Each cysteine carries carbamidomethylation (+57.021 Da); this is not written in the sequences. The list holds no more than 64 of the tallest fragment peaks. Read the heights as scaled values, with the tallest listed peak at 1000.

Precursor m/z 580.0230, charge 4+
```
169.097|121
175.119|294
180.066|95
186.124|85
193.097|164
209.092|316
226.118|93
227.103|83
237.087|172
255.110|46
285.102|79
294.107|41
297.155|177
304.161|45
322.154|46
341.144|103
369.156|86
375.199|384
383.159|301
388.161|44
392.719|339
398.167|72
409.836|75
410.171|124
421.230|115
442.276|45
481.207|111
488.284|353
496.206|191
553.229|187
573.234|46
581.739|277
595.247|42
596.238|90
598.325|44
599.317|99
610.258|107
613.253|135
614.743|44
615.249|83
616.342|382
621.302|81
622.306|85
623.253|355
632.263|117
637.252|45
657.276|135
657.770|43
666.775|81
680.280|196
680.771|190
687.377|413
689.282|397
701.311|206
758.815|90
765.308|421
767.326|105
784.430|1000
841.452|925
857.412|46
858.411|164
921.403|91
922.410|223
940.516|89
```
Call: HM(+15.99)TGHGQPENGTNVGPAQIAER - 99%
Molecular formula: C94H149N33O34S; Explained intensity: 78%; Backbone bonds with an ion: 16 of 21; From protein: beta-glucosidase (CCNA_03149, A0A0H3CBJ4); Protein positions: 264-285; Protein's organism: Caulobacter vibrioides; Order not shown by the fragments: H1-M2, T3-G6, P8-E9
Peak identities:
```
169.097|121 internal PA
175.119|294 y1
180.066|95 none
186.124|85 none
193.097|164 none
209.092|316 internal PE-H2O
226.118|93 internal QP
227.103|83 internal PE
237.087|172 none
255.110|46 none
285.102|79 b2
294.107|41 none
297.155|177 internal PAQ
304.161|45 y2
322.154|46 b3-CH4SO
341.144|103 internal PEN
369.156|86 b10³⁺
375.199|384 y3
383.159|301 b7²⁺
388.161|44 b11³⁺
392.719|339 y7²⁺
398.167|72 internal PENG
409.836|75 none
410.171|124 none
421.230|115 y8²⁺
442.276|45 none
481.207|111 none
488.284|353 y4
496.206|191 b9²⁺
553.229|187 b10²⁺
573.234|46 none
581.739|277 b11²⁺
595.247|42 none
596.238|90 none
598.325|44 y5-H2O
599.317|99 y5-NH3
610.258|107 none
613.253|135 none
614.743|44 none
615.249|83 none
616.342|382 y5
621.302|81 none
622.306|85 none
623.253|355 b12-H2O²⁺
632.263|117 b12²⁺
637.252|45 b6
657.276|135 none
657.770|43 none
666.775|81 none
680.280|196 b13-H2O²⁺
680.771|190 b13-NH3²⁺
687.377|413 y6
689.282|397 b13²⁺
701.311|206 b7-CH4SO
758.815|90 b15-NH3²⁺
765.308|421 b7
767.326|105 b15²⁺
784.430|1000 y7
841.452|925 y8
857.412|46 none
858.411|164 none
921.403|91 none
922.410|223 none
940.516|89 y9
```

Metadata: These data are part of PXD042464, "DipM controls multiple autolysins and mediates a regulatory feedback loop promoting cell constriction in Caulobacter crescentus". Taxon: Caulobacter vibrioides. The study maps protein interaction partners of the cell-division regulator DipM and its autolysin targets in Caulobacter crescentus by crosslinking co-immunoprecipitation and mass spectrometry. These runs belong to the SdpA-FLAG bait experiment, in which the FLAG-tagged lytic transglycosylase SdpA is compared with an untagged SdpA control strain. Sample details: strain: NA1000 derivative; material: cells; extract: anti-FLAG co-immunoprecipitation after formaldehyde crosslinking. Digestion: trypsin. The measurements used Q Exactive Plus as the mass spectrometer and HCD for fragmentation.